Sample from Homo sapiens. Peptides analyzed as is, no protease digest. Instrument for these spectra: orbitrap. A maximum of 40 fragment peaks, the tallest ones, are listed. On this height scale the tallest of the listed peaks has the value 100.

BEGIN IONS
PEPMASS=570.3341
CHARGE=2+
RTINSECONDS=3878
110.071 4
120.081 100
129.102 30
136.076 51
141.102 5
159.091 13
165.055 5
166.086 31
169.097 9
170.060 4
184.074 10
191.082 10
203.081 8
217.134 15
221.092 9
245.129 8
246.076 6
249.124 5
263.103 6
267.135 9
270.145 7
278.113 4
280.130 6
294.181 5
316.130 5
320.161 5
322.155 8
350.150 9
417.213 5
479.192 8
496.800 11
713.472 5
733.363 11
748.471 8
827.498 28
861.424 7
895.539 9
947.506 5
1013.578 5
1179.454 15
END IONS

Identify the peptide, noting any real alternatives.
FPFKKLVNF
Reliability: confident, 99%
Competing matches: -

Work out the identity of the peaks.
m/z 120.081: imm. F
m/z 166.086: y1
m/z 217.134: a2
m/z 245.129: b2
m/z 263.103: y2-NH3
m/z 280.130: y2
m/z 496.800: y8^2+
m/z 713.472: internal PFKKLV
m/z 748.471: y6
m/z 895.539: y7